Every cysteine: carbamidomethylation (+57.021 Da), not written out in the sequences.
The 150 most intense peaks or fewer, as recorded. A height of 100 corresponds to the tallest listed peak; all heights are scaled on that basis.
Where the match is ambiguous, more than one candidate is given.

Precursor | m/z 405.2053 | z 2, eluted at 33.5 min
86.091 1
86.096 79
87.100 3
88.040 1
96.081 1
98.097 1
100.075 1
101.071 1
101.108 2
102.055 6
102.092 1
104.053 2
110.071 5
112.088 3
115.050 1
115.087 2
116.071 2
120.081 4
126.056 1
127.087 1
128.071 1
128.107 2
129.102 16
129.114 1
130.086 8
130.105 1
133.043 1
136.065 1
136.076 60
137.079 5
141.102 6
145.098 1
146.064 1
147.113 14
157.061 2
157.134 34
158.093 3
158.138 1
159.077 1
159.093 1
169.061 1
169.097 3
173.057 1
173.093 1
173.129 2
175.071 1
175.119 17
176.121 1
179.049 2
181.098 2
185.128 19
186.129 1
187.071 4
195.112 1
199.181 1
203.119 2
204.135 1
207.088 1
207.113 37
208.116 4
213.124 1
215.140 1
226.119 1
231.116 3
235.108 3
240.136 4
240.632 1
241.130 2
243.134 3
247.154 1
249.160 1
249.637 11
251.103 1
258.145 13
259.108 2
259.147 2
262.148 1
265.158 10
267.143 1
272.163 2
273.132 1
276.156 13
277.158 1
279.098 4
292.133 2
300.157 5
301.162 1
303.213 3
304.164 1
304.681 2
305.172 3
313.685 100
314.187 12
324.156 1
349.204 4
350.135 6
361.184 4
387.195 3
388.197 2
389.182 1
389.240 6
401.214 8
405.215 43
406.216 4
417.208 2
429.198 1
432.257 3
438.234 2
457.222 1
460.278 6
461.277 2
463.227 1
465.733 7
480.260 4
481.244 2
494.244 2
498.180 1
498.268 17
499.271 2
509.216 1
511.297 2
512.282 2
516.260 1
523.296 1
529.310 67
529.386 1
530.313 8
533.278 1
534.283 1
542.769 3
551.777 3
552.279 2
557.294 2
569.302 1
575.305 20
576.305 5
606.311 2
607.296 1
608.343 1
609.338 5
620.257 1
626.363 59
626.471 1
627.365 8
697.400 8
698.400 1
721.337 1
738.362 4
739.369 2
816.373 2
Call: AYDAIEK - 95%
Calculated mass: 808.3967 Da
Error: -0.8 ppm
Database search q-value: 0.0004
Measured neutral mass: 808.396 Da
Residues the ladder does not order: none
Peak assignments: 86.096 is immonium L/I, 136.076 is immonium Y, 207.113 is a2, 575.305 is y5, 129.102 is y1-H2O, 147.113 is y1, 276.156 is y2, 258.145 is y2-H2O, 130.086 is y1-NH3, 389.240 is y3, 350.135 is b3, 460.278 is y4, 102.055 is immonium E, 300.157 is DAI internal, 576.305 is y5 isotope, 137.079 is immonium Y isotope, 738.362 is y6, 208.116 is a2 isotope, 235.108 is b2, 87.100 is immonium L/I isotope, 101.108 is immonium K, 557.294 is y5-H2O, 461.277 is y4 isotope, 259.147 is y2-H2O isotope, 739.369 is y6 isotope, 277.158 is y2 isotope, 88.040 is immonium D, 721.337 is y6-NH3, 429.198 is DAIE internal, 130.105 is y1-H2O isotope, 301.162 is DAI internal isotope

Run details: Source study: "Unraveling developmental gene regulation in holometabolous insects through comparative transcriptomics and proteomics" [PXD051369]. organism=Bombyx mori. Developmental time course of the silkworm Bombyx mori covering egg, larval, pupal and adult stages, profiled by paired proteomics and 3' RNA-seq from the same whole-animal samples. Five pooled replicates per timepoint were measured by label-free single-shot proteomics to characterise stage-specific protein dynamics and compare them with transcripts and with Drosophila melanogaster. Conditions of this sample: material: whole animal; time: egg, freshly laid (white); stage: egg. Proteins were proteolysed with trypsin. Fragment spectra were generated by HCD and measured on Orbitrap Exploris 480.